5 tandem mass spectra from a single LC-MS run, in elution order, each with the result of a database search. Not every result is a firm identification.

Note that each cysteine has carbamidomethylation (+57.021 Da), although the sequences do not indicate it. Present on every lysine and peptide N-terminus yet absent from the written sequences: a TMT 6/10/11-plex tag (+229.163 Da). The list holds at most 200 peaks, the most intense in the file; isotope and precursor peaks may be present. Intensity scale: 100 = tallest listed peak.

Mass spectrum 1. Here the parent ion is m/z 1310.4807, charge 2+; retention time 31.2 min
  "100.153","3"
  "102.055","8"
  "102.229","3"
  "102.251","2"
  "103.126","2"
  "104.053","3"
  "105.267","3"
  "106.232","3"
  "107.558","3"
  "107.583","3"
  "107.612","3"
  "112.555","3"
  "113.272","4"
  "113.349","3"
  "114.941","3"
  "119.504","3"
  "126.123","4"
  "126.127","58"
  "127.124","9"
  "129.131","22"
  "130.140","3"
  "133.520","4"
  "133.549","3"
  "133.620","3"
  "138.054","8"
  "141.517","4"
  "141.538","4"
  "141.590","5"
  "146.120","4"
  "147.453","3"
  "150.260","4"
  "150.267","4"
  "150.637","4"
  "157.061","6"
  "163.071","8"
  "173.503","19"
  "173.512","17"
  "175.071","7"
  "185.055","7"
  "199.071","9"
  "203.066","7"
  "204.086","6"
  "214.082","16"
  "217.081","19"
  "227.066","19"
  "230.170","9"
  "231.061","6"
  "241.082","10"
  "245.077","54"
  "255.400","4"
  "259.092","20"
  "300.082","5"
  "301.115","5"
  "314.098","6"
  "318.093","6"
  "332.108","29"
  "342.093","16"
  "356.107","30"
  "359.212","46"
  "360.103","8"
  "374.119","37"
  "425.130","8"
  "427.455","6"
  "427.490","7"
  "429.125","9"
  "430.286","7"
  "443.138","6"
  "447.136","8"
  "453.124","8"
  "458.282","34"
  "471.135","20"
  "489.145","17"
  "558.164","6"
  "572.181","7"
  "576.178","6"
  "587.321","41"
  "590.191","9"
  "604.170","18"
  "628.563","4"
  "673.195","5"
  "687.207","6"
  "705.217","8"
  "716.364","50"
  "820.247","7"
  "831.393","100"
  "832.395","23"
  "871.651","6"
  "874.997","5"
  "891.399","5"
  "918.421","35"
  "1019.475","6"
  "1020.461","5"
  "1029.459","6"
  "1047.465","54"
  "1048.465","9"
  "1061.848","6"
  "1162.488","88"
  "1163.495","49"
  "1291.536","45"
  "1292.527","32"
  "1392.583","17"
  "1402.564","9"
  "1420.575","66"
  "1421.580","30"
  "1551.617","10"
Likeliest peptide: EVEEDSEDEEMSEDEEDDSSG
Assignment confidence: confident, 99%
Runners-up: none close
Chemical formula: C97[13C]4H151N22[15N]O56S | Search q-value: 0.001 | Observed mass: 2618.947 Da
Fragment ions: 102.06 Imm-E, 104.05 Imm-M, 126.12 reporter, 126.13 reporter, 127.12 reporter, 129.13 reporter, 130.14 reporter, 157.06 internal SS-H2O, 163.07 y2, 175.07 internal SS, 185.06 internal DS-H2O, 199.07 internal SE-H2O, 203.07 internal DS, 217.08 internal SE, 227.07 internal ED-H2O, 230.17 cleaved tag, 231.06 internal DD, 241.08 internal EE-H2O, 245.08 internal ED, 259.09 internal EE, 300.08 internal DDS-H2O, 314.10 internal EDS-H2O, 318.09 internal DDS, 332.11 internal EDS, 342.09 internal EDD-H2O, 356.11 internal EED-H2O, 359.21 b1, 360.10 internal EDD, 374.12 internal EED, 430.29 a2, 447.14 internal DSED, 458.28 b2, 489.15 internal DEED, 587.32 b3, 716.36 b4, 831.39 b5, 832.40 b5 isotope, 918.42 b6, 1019.48 a7, 1029.46 b7-H2O, 1047.47 b7, 1048.47 b7 isotope, 1162.49 b8, 1163.50 b8 isotope, 1291.54 b9, 1392.58 a10, 1402.56 b10-H2O, 1420.58 b10, 1421.58 b10 isotope, 1551.62 b11

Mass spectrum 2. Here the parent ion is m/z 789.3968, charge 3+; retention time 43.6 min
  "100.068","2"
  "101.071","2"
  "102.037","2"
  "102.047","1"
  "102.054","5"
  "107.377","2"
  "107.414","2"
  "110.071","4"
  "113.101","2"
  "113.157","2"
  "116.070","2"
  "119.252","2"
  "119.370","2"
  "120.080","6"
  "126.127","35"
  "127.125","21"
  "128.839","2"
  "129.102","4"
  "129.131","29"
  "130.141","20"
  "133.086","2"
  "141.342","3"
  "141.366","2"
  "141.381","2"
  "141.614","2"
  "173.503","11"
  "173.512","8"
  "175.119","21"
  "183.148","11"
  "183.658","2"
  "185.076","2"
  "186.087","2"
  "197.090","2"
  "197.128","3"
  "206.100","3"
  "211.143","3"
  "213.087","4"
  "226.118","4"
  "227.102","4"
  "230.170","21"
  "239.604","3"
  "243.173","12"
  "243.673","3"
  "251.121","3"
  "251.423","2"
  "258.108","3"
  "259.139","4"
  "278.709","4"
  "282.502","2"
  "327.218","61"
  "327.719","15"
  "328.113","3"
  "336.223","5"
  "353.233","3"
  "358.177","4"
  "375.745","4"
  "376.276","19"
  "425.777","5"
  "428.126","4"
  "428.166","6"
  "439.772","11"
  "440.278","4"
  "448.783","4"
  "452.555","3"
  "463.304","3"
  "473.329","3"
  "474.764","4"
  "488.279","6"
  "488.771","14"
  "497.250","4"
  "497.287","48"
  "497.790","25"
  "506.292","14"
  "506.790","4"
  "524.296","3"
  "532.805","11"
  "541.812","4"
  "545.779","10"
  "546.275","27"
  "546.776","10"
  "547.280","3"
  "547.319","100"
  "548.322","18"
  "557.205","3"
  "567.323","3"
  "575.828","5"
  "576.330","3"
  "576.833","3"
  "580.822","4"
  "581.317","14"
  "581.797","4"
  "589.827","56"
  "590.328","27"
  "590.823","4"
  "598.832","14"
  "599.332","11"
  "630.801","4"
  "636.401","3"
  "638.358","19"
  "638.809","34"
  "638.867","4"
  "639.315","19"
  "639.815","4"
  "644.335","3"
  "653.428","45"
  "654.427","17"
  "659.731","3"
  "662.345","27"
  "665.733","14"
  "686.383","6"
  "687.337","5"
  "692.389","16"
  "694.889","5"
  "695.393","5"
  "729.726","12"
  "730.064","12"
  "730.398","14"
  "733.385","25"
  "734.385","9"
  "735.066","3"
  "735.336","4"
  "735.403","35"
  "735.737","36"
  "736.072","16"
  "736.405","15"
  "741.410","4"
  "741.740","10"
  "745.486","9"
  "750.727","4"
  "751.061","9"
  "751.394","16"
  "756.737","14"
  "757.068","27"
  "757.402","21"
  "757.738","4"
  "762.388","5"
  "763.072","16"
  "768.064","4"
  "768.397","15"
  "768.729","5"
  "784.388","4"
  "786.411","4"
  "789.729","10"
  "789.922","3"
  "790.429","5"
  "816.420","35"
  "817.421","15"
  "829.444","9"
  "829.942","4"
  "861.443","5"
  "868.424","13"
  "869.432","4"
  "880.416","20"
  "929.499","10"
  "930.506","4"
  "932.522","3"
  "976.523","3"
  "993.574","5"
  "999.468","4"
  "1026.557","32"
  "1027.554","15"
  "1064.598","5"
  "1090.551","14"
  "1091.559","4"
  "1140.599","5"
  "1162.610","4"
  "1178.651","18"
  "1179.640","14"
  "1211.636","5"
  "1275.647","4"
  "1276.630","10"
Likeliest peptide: VRVS[Phospho]PQDANPLM[Oxidation]AN[Deamidated]GTLTR
Assignment confidence: probable, 90%
Runners-up: none close
Chemical formula: C93[13C]4H166N28[15N]O35PS | Observed mass: 2365.169 Da
Fragment ions: 101.07 Imm-Q, 126.13 reporter, 127.13 reporter, 129.13 reporter, 130.14 reporter, 175.12 y1, 183.15 internal PL-CO, 186.09 internal AN, 211.14 internal PL, 226.12 internal PQ, 230.17 cleaved tag, 243.17 b2^2, 243.67 b2^2 isotope, 259.14 y2-NH3, 327.22 b4-H3PO4^2, 327.72 b4-H3PO4^2 isotope, 358.18 internal PLM[Oxidation], 375.75 b5-H3PO4^2, 439.77 b6-H3PO4^2, 440.28 b6-H3PO4^2 isotope, 488.77 b6^2, 497.25 y9^2, 497.29 b7-H3PO4^2, 497.79 b7-H3PO4^2 isotope, 532.81 b8-H3PO4^2, 545.78 y10^2, 546.28 b7^2, 546.78 b7^2 isotope, 547.28 b7^2 2nd isotope, 547.32 y5, 548.32 y5 isotope, 581.80 b8^2, 589.83 b9-H3PO4^2, 590.33 b9-H3PO4^2 isotope, 638.36 b10-H3PO4^2, 638.81 b9^2, 639.32 b9^2 isotope, 639.82 b9^2 2nd isotope, 644.34 y6-H2O, 653.43 b4-H3PO4, 654.43 b4-H3PO4 isotope, 662.35 y6, 687.34 b10^2, 694.89 b11-H3PO4^2, 695.39 b11-H3PO4^2 isotope, 733.39 y7, 734.39 y7 isotope, 751.39 b4, 756.74 precursor-H3PO4^3, 757.07 precursor-H3PO4^3 isotope, 757.40 precursor-H3PO4^3 2nd isotope, 757.74 precursor-H3PO4^3 3rd isotope, 768.06 precursor-CH4SO^3, 768.40 b12-H3PO4^2, 816.42 y8-CH4SO, 817.42 y8-CH4SO isotope, 861.44 b14-H3PO4^2, 880.42 y8, 929.50 y9-CH4SO, 930.51 y9-CH4SO isotope, 976.52 b6, 993.57 b7-H3PO4, 1026.56 y10-CH4SO, 1027.55 y10-CH4SO isotope, 1064.60 b8-H3PO4, 1090.55 y10, 1091.56 y10 isotope, 1140.60 y11-CH4SO, 1178.65 b9-H3PO4, 1211.64 y12-CH4SO, 1275.65 y12, 1276.63 b9

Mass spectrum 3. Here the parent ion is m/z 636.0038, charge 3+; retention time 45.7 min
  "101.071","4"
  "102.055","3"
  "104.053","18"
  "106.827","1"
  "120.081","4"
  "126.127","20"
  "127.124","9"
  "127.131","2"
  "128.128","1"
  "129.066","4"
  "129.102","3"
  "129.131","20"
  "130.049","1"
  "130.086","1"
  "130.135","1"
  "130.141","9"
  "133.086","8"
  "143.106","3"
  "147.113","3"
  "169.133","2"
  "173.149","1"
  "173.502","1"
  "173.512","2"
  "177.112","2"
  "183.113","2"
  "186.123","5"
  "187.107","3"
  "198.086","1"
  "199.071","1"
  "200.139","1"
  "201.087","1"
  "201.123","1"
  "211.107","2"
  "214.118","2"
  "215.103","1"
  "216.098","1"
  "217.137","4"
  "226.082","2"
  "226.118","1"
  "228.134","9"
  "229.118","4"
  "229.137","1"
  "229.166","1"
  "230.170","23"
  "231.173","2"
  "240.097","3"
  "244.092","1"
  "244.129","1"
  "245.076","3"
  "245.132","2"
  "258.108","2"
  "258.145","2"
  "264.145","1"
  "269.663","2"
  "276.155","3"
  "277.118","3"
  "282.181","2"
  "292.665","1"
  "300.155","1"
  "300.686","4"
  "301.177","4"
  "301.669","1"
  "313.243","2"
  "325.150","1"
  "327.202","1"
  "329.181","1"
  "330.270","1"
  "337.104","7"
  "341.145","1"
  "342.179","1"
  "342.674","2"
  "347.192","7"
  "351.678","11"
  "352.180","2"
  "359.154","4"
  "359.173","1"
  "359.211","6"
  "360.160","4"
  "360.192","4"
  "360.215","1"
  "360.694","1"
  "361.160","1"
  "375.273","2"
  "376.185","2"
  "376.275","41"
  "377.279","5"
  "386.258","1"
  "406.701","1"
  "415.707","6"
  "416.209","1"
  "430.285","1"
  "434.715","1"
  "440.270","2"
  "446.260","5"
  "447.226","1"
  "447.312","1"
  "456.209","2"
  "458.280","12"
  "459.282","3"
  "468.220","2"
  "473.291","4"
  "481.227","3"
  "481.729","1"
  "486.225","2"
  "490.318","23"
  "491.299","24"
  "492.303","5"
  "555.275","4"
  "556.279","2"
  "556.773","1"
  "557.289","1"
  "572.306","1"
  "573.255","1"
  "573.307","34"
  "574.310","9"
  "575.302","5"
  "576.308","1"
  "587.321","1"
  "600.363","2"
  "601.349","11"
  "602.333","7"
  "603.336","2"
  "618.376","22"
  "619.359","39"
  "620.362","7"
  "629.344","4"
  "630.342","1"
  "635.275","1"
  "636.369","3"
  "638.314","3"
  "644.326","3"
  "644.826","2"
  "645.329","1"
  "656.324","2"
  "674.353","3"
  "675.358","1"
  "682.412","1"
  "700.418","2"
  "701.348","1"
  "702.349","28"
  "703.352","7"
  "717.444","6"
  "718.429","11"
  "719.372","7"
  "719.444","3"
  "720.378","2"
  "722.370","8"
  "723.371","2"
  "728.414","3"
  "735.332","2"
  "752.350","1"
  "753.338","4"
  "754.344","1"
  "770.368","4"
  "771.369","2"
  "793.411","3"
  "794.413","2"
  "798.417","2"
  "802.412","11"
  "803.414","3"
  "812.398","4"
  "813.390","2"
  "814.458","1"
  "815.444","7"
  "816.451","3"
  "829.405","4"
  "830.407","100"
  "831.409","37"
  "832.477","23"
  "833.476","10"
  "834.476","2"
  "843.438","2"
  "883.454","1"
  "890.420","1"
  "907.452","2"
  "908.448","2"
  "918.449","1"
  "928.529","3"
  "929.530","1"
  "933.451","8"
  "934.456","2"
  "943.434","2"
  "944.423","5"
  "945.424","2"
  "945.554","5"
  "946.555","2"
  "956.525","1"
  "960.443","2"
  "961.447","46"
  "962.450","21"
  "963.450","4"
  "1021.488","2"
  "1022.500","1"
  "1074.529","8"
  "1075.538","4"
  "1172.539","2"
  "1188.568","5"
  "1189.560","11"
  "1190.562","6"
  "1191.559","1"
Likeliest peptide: EVDEQMLNVQN[Deamidated]K
Assignment confidence: possible, 50%
Runners-up: EVDEQMLNVQ[Deamidated]NK - possible, 40%; EVDEQMLN[Deamidated]VQNK - unlikely, 5%
Observed mass: 1904.990 Da
Fragment ions, taking the likeliest candidate: 101.07 Imm-Q, 102.06 Imm-E, 104.05 Imm-M, 126.13 reporter, 127.12 reporter, 127.13 reporter, 128.13 reporter, 129.13 reporter, 130.14 reporter, 130.14 reporter, 186.12 internal NV-CO, 187.11 internal VD-CO, 200.14 internal LN-CO, 214.12 internal NV, 215.10 internal VD, 216.10 internal QN[Deamidated]-CO, 217.14 internal ML-CO, 228.13 internal LN, 229.14 internal LN isotope, 230.17 cleaved tag, 231.17 cleaved tag isotope, 240.10 internal EQ-H2O, 244.09 internal QN[Deamidated], 245.08 internal DE, 245.13 internal ML, 258.11 internal EQ, 301.67 y3-NH3^2, 327.20 internal LNV, 342.18 internal NVQ, 359.17 internal MLN, 359.21 b1, 360.22 b1 isotope, 376.28 y1, 377.28 y1 isotope, 430.29 a2, 440.27 b2-H2O, 458.28 b2, 459.28 b2 isotope, 473.29 y2-H2O, 491.30 y2, 492.30 y2 isotope, 573.31 b3, 574.31 b3 isotope, 601.35 y3-H2O, 602.33 y3-NH3, 603.34 y3-NH3 isotope, 619.36 y3, 620.36 y3 isotope, 674.35 a4, 675.36 a4 isotope, 700.42 y4-H2O, 702.35 b4, 703.35 b4 isotope, 718.43 y4, 802.41 a5, 803.41 a5 isotope, 812.40 b5-H2O, 815.44 y5-NH3, 816.45 y5-NH3 isotope, 830.41 b5, 831.41 b5 isotope, 832.48 y5, 833.48 y5 isotope, 834.48 y5 2nd isotope, 928.53 y6-NH3, 929.53 y6-NH3 isotope, 933.45 a6, 934.46 a6 isotope, 943.43 b6-H2O, 944.42 b6-NH3, 945.42 b6-NH3 isotope, 945.55 y6, 946.56 y6 isotope, 961.45 b6, 962.45 b6 isotope, 963.45 b6 2nd isotope, 1074.53 b7, 1075.54 b7 isotope, 1188.57 b8

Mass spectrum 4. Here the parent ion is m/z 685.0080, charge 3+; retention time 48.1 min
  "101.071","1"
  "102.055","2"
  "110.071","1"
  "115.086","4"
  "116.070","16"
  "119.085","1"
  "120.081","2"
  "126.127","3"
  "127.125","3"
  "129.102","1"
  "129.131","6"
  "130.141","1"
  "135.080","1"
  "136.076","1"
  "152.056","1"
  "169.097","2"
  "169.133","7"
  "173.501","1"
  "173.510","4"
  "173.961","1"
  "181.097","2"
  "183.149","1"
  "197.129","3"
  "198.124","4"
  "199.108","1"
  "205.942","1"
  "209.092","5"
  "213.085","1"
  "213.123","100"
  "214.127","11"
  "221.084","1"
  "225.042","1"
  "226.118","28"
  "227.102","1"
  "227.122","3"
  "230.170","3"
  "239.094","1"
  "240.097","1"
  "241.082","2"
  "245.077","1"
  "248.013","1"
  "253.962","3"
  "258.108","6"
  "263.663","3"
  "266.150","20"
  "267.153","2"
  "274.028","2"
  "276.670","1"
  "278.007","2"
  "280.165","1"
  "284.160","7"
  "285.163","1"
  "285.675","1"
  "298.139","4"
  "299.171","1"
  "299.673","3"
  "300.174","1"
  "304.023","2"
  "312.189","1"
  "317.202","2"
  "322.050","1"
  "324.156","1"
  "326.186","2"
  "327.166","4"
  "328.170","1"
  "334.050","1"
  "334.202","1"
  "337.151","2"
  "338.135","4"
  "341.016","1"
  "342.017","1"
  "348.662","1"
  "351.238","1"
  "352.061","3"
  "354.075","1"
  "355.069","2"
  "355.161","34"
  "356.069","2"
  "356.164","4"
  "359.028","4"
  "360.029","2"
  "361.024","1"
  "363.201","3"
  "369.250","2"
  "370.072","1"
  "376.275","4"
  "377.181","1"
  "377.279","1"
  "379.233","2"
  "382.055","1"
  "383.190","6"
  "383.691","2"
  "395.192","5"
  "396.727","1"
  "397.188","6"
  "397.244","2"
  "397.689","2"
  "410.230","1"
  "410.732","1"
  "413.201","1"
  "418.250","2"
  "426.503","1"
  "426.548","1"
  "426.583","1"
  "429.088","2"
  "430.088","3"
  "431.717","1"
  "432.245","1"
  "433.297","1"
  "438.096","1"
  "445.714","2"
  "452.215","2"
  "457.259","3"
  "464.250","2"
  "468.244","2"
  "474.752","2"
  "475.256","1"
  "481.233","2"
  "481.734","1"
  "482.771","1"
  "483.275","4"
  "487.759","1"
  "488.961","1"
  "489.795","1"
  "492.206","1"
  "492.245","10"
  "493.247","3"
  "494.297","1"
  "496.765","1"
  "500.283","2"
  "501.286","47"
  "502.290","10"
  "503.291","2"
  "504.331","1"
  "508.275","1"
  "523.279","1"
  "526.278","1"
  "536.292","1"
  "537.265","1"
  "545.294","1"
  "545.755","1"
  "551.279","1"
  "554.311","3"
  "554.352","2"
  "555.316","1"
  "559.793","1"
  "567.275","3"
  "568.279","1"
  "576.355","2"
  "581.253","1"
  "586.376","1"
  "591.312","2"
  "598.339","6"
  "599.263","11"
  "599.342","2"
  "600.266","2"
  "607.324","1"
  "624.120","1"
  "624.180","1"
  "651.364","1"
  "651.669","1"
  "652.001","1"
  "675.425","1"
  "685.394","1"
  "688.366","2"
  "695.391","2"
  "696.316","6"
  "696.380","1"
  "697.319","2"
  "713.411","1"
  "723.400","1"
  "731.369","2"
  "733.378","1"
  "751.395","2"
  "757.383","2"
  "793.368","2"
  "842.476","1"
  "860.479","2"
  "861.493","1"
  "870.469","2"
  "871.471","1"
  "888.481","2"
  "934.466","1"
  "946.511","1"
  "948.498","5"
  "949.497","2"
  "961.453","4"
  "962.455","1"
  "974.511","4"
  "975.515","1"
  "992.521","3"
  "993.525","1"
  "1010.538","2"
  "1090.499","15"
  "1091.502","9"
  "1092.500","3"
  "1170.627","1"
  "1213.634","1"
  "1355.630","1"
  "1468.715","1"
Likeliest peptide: STT[Phospho]PPPAEPVSLPQEPP
Assignment confidence: confident, 98%
Runners-up: none close
Chemical formula: C86[13C]4H143N19[15N]O32P | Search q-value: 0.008 | Observed mass: 2052.002 Da
Fragment ions: 101.07 Imm-Q, 102.06 Imm-E, 116.07 y1, 126.13 reporter, 127.13 reporter, 129.13 reporter, 130.14 reporter, 169.10 internal PA, 169.13 internal PV-CO, 197.13 internal PV, 198.12 internal PQ-CO, 199.11 internal EP-CO, 209.09 internal EP-H2O, 213.12 y2, 214.13 y2 isotope, 226.12 internal PQ, 227.10 internal EP, 227.12 internal PQ isotope, 230.17 cleaved tag, 240.10 internal QE-H2O, 258.11 internal QE, 266.15 internal PPA, 267.15 internal PPA isotope, 284.16 internal PVS, 285.16 internal PVS isotope, 298.14 internal PAE, 317.20 b1, 324.16 y3-H2O, 337.15 internal PQE-H2O, 355.16 internal PQE, 356.16 internal PQE isotope, 363.20 internal PPPA, 395.19 internal PPAE, 397.24 internal PVSL, 413.20 internal EPVS, 418.25 b2, 452.22 y4-H2O, 468.24 internal LPQE, 492.25 internal PPPAE, 493.25 internal PPPAE isotope, 494.30 internal PVSLP, 501.29 b3-H3PO4, 502.29 b3-H3PO4 isotope, 503.29 b3-H3PO4 2nd isotope, 567.28 y5, 568.28 y5 isotope, 581.25 b3-H2O, 591.31 internal PPAEPV, 598.34 b4-H3PO4, 599.26 b3, 599.34 b4-H3PO4 isotope, 600.27 b3 isotope, 695.39 b5-H3PO4, 696.32 b4, 697.32 b4 isotope, 793.37 b5, 961.45 b7, 962.46 b7 isotope, 992.52 b8-H3PO4, 993.53 b8-H3PO4 isotope, 1090.50 b8, 1091.50 b8 isotope, 1092.50 b8 2nd isotope, 1355.63 b11-H2O, 1468.72 b12-H2O

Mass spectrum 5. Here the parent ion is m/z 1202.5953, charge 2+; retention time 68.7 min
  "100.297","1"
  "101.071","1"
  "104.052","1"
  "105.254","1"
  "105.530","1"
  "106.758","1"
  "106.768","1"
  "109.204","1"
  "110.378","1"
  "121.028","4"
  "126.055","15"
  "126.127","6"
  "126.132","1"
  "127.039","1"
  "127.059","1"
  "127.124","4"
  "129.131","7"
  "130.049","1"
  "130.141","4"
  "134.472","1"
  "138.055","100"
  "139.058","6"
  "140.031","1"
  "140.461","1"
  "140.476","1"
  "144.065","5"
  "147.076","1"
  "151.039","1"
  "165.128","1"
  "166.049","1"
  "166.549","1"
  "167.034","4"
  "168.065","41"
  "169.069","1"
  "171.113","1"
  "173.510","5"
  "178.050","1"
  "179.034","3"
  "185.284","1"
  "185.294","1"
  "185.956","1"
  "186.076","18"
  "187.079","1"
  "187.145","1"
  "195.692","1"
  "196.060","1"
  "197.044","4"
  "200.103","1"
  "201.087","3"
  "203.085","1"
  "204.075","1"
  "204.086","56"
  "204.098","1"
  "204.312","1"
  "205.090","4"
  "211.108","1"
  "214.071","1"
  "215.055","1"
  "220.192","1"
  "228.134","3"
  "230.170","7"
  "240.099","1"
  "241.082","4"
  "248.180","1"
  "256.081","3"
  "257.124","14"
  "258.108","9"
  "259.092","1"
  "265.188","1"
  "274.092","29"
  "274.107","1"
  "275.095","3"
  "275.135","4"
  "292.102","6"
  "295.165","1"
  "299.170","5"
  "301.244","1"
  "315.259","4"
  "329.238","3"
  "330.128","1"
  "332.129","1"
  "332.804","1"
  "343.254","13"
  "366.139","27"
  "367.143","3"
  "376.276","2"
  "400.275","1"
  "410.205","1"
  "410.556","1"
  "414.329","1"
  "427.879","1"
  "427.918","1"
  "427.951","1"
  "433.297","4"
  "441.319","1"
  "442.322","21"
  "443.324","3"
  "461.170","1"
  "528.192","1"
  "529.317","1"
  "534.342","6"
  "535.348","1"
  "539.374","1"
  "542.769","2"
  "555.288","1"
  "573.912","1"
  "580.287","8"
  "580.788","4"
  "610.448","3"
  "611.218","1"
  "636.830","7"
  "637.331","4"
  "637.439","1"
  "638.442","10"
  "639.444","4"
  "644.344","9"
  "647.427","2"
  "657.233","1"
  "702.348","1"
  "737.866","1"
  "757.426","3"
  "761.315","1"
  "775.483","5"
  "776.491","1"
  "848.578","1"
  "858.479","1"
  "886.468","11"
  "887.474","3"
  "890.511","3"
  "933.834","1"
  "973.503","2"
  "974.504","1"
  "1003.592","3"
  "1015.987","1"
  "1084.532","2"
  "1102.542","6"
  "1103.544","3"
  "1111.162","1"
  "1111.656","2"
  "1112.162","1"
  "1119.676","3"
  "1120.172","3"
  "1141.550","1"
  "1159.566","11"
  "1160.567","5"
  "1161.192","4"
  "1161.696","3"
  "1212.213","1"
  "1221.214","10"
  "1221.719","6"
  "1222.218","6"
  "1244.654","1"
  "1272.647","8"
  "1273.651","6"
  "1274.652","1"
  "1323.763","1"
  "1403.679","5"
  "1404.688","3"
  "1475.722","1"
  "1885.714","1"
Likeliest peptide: VAEDLESEGLMAEEVQAVQQ
Assignment confidence: probable, 90%
Runners-up: none close
Chemical formula: C98[13C]4H167N24[15N]O39S | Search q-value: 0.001 | Observed mass: 2403.176 Da
Fragment ions: 101.07 Imm-Q, 104.05 Imm-M, 126.13 reporter, 126.13 reporter, 127.12 reporter, 129.13 reporter, 130.14 reporter, 147.08 y1, 230.17 cleaved tag, 257.12 y2-H2O, 258.11 y2-NH3, 275.14 y2, 301.24 a1, 329.24 b1, 400.28 b2, 529.32 b3, 644.34 b4, 757.43 b5, 858.48 a6, 886.47 b6, 887.47 b6 isotope, 973.50 b7, 974.50 b7 isotope, 1084.53 b8-H2O, 1102.54 b8, 1103.54 b8 isotope, 1141.55 b9-H2O, 1159.57 b9, 1160.57 b9 isotope, 1244.65 a10, 1272.65 b10, 1273.65 b10 isotope, 1274.65 b10 2nd isotope, 1403.68 b11, 1404.69 b11 isotope

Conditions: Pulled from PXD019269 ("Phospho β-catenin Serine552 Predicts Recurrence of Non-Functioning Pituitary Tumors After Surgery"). Derived from Homo sapiens. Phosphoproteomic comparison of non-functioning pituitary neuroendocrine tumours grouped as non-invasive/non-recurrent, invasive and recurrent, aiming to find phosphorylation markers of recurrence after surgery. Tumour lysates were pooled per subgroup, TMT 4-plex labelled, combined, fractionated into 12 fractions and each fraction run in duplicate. SDS lysis of frozen tumour tissue, pooling per subgroup, trypsin digestion, TMT 4-plex labelling, basic pH RP fractionation into 12 fractions, TiO2 phosphopeptide enrichment; nanoLC-MS/MS on Orbitrap Fusion/Velos, HCD, data-dependent. The protease here was trypsin. Ions fragmented via HCD.